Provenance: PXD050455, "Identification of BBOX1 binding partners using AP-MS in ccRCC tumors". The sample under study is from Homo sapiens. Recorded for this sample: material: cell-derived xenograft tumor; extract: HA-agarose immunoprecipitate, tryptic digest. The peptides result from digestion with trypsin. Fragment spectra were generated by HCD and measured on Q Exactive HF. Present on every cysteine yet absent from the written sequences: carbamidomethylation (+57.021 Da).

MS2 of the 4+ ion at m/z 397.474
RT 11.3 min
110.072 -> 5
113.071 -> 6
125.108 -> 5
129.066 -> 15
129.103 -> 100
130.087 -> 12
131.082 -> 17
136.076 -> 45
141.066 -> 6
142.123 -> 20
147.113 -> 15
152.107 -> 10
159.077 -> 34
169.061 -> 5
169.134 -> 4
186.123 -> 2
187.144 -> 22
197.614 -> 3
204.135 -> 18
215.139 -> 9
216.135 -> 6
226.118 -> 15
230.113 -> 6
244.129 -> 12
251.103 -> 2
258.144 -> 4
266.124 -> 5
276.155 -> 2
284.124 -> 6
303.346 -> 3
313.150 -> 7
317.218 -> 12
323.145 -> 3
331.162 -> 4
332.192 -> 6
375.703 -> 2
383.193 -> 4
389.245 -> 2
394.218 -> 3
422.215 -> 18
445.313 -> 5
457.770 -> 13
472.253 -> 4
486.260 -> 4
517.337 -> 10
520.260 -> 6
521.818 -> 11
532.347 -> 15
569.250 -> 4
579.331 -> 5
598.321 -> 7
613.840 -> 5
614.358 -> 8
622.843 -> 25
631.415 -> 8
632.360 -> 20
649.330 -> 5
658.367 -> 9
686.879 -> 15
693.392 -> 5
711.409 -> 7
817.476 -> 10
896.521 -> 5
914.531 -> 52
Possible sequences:
1. LTGASDKPGEVSKLGK, almost certain, 99%
Mods: none
Elemental formula: C68H119N19O24
Monoisotopic mass: 1585.8675 Da
Share of listed intensity explained: 55%
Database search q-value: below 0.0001
Protein match: Gamma-butyrobetaine dioxygenase (BBOX1, O75936)
Order taken from the database: L1-T2, G9-E10
Labelled peaks: [(147.113, "y1"), (204.135, "y2"), (317.218, "y3"), (445.313, "y4"), (532.347, "y5"), (631.415, "y6"), (817.476, "y8"), (914.531, "y9"), (457.770, "y9²⁺"), (521.818, "y10²⁺"), (579.331, "y11²⁺"), (622.843, "y12²⁺"), (658.367, "y13²⁺"), (686.879, "y14²⁺"), (215.139, "b2"), (129.103, "y1-H2O"), (130.087, "y1-NH3"), (186.123, "y2-H2O"), (896.521, "y9-H2O"), (613.840, "y12-H2O²⁺"), (187.144, "a2"), (230.113, "int TGA"), (284.124, "int PGE"), (313.150, "int SDK-H2O"), (331.162, "int SDK"), (383.193, "int PGEV"), (598.321, "int PGEVSK")]